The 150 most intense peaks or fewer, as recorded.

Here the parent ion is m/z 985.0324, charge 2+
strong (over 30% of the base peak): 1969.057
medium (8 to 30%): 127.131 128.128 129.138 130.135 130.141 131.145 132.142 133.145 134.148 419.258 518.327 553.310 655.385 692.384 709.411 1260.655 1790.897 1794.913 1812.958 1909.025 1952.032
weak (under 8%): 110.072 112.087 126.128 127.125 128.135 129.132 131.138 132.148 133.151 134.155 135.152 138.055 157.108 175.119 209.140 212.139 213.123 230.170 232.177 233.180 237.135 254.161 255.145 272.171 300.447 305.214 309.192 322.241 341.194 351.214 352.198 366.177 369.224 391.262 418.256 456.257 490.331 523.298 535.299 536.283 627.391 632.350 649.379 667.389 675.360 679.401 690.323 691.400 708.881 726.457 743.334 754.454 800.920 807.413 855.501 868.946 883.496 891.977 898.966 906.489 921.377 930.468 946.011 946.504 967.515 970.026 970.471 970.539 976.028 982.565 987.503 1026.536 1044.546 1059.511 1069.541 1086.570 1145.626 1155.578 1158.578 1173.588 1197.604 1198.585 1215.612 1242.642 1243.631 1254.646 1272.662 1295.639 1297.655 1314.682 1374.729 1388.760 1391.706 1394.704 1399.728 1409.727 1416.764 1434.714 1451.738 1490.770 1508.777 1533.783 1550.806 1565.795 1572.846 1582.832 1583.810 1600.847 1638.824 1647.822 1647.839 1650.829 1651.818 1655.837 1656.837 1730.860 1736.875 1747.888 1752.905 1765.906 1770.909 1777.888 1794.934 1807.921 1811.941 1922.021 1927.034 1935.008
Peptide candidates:
1. [TMTpro]-NVHVEVYDRPSPPR | 0.99
Mass error: +0.0 ppm; Bonds covered: 13 of 13; Species: Homo sapiens; Measured neutral mass: 1968.050 Da
Assigned peaks: 110.072 -> imm H; 112.087 -> imm R-NH3; 126.128 -> reporter ion; 127.125 -> reporter ion; 127.131 -> reporter ion; 128.128 -> reporter ion; 128.135 -> reporter ion; 129.132 -> reporter ion; 129.138 -> reporter ion; 130.135 -> reporter ion; 130.141 -> reporter ion; 131.138 -> reporter ion; 131.145 -> reporter ion; 132.142 -> reporter ion; 132.148 -> reporter ion; 133.145 -> reporter ion; 133.151 -> reporter ion; 134.148 -> reporter ion; 134.155 -> reporter ion; 135.152 -> reporter ion; 157.108 -> y1-H2O+; 175.119 -> y1+; 209.140 -> int VH-CO; 237.135 -> int VH; 254.161 -> y2-H2O+; 255.145 -> y2-NH3+; 272.171 -> y2+; 305.214 -> intact tag; 341.194 -> int RPS; 351.214 -> y3-H2O+; 352.198 -> y3-NH3+; 366.177 -> int HVE; 369.224 -> y3+; 391.262 -> a1+; 419.258 -> b1+; 456.257 -> y4+; 490.331 -> a2+; 518.327 -> b2+; 535.299 -> y5-H2O+; 536.283 -> y5-NH3+; 553.310 -> y5+; 627.391 -> a3+; 655.385 -> b3+; 691.400 -> y6-H2O+; 692.384 -> y6-NH3+; 708.881 -> b9++; 709.411 -> y6+; 726.457 -> a4+; 754.454 -> b4+; 800.920 -> b11++; 807.413 -> y7-NH3+; 855.501 -> a5+; 883.496 -> b5+; 970.471 -> y8-NH3+; 976.028 -> parent-H2O++; 982.565 -> b6+; 987.503 -> y8+; 1069.541 -> y9-NH3+; 1086.570 -> y9+; 1145.626 -> b7+; 1197.604 -> y10-H2O+; 1198.585 -> y10-NH3+; 1215.612 -> y10+; 1242.642 -> b8-H2O+; 1243.631 -> b8-NH3+; 1260.655 -> b8+; 1297.655 -> y11-NH3+; 1314.682 -> y11+; 1388.760 -> a9+; 1399.728 -> b9-NH3+; 1416.764 -> b9+; 1434.714 -> y12-NH3+; 1451.738 -> y12+; 1533.783 -> y13-NH3+; 1550.806 -> y13+; 1572.846 -> a11+; 1582.832 -> b11-H2O+; 1583.810 -> b11-NH3+; 1600.847 -> b11+; 1794.934 -> b13+; 1969.057 -> parent+

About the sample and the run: The sample under study is from Homo sapiens. Protease for the digest: trypsin. Recorded on Q Exactive HF-X. The peak lists were processed by MaxQuant, which moves fragments of known charge to their 1+ m/z.